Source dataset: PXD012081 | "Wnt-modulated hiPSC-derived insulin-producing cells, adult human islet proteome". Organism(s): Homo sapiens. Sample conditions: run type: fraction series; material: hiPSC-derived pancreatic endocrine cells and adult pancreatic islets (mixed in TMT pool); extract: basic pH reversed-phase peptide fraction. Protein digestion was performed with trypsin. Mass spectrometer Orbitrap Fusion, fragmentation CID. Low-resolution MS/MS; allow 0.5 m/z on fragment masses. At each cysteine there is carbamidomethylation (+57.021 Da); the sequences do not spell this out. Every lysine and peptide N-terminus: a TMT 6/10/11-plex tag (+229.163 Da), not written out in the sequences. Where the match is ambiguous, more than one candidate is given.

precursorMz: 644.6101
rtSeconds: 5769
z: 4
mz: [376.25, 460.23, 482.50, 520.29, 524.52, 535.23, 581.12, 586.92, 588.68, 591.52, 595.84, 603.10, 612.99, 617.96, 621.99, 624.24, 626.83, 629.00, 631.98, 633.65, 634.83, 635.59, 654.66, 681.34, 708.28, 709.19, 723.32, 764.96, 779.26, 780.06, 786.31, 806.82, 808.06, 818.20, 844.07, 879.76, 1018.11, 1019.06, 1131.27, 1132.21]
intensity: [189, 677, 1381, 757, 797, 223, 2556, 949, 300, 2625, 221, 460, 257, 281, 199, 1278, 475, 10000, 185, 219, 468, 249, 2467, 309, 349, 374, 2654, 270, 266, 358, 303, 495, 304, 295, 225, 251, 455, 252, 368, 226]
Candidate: GM(ox)TPGEAEIHFLENAKK
Confidence: 0.99
Runners-up: n/a
Chemical formula: C106[13C]12H190N25[15N]3O33S
Bonds covered: 9 of 16
Taxon: Homo sapiens
Stretches of unproven order: G1-T3, G5-E6, E13-K17
Annotated peaks: 482.50 y8(3+); 535.23 b3; 581.12 y6(2+) or y11-NH3(3+); 586.92 y11(3+); 631.98 b4; 634.83 b10(2+); 654.66 y7(2+); 708.28 b11(2+); 723.32 y8(2+); 764.96 b12(2+); 779.26 y9(2+); 786.31 y3-H2O; 818.20 b6; 844.07 y10(2+); 1018.11 b8; 1019.06 b8 iso1; 1131.27 b9; 1132.21 b9 iso1